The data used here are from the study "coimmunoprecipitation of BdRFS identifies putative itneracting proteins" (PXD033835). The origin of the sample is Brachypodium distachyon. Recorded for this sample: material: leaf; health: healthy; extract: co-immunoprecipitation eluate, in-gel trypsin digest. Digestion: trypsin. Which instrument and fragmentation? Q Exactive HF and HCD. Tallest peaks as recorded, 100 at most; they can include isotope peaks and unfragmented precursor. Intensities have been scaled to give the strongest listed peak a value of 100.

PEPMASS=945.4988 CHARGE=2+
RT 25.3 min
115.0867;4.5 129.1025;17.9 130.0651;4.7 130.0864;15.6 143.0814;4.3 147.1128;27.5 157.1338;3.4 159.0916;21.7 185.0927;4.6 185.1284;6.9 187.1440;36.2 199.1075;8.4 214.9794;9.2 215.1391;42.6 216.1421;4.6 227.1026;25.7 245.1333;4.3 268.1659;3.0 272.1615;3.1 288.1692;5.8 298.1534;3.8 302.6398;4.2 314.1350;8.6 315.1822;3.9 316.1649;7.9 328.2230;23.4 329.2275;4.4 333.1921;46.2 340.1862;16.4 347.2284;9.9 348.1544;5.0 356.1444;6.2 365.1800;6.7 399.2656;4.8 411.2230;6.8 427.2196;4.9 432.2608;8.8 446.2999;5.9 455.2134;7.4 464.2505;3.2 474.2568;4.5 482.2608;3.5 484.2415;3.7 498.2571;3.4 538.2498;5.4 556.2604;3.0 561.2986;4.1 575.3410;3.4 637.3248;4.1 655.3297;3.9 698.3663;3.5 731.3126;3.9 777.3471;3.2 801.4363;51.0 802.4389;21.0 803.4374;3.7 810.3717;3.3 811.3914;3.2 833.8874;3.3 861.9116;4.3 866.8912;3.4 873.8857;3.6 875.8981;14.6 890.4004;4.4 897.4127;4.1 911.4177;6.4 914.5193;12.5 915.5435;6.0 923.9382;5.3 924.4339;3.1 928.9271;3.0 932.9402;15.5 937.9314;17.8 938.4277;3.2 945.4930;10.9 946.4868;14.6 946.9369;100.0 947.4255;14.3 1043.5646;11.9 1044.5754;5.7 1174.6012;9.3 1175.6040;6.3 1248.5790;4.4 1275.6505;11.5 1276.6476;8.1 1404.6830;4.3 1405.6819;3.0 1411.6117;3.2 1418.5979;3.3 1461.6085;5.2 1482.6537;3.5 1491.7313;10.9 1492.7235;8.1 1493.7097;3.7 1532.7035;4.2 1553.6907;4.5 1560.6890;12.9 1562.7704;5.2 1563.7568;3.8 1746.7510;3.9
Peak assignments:
m/z 129.1025: y(1)-H2O+
m/z 130.0864: y(1)-NH3+
m/z 147.1128: y(1)+
m/z 187.1440: a(2)+
m/z 215.1391: b(2)+
m/z 216.1421: b(2)+ M+1
m/z 272.1615: LAS internal
m/z 328.2230: b(3)+
m/z 329.2275: b(3)+ M+1
m/z 340.1862: EIP internal
m/z 347.2284: y(3)+
m/z 356.1444: PEE internal
m/z 399.2656: b(4)+
m/z 446.2999: y(4)+
m/z 455.2134: PEEV internal
m/z 556.2604: PEEVT internal
m/z 575.3410: y(5)+
m/z 655.3297: PEEVTV internal
m/z 698.3663: b(7)-H2O+
m/z 801.4363: y(7)+
m/z 802.4389: y(7)+ M+1
m/z 803.4374: y(7)+ M+2
m/z 914.5193: y(8)+
m/z 945.4930: prec++
m/z 1043.5646: y(9)+
m/z 1044.5754: y(9)+ M+1
m/z 1174.6012: y(10)+
m/z 1175.6040: y(10)+ M+1
m/z 1275.6505: y(11)+
m/z 1276.6476: y(11)+ M+1
m/z 1404.6830: y(12)+
m/z 1405.6819: y(12)+ M+1
m/z 1491.7313: y(13)+
m/z 1492.7235: y(13)+ M+1
m/z 1562.7704: y(14)+
Possible sequences:
* TILASETMEIPEEVTVK | firm
Modified residues: none | Order not fixed by the main ion series: T1-I2, P11-E12, T15-V16